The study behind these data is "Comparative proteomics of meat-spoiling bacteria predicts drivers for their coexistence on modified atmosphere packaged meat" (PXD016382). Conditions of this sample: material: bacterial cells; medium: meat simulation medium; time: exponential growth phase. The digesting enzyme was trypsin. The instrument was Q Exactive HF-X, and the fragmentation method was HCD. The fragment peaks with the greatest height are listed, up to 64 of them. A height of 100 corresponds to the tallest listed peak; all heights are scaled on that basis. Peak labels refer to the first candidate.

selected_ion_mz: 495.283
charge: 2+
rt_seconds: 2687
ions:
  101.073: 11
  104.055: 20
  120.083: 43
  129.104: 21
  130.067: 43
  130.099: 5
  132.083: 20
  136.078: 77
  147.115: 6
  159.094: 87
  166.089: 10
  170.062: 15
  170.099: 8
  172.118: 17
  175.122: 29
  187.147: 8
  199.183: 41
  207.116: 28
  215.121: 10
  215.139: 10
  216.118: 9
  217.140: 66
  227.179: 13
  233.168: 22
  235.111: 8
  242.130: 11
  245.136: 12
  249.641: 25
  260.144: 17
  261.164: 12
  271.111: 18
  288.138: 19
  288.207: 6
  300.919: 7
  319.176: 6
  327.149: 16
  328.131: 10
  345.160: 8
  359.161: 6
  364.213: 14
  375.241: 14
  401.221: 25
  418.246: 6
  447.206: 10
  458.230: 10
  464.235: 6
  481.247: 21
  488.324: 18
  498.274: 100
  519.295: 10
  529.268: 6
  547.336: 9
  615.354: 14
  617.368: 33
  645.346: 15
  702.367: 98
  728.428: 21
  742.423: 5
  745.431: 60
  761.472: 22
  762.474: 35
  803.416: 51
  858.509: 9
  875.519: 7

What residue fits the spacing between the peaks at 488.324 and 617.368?
The step is 129.044; glutamate (E) has residue mass 129.043 and matches it.

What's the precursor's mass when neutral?
988.551 Da. Working: subtract the proton mass 1.00728 from the m/z, then multiply by 2.

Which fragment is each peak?
175.12 y1 +R, 288.21 y2 +I, 375.24 y3 +S, 488.32 y4 +L, 617.37 y5 +E, 745.43 y6 +Q, 858.51 y7 +L, 245.14 b2 +ML, 702.37 b6, 364.21 y6-H2O++, 217.14 a2, 101.07 imm Q, 104.06 imm M

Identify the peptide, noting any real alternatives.
- MLQELSIR (99%)
Further peaks fit a co-eluting peptide: WTGFPPER [z=2] - 288.14 b2, 345.16 b3, 401.22 y3, 498.27 y4, 645.35 y5, 803.42 y7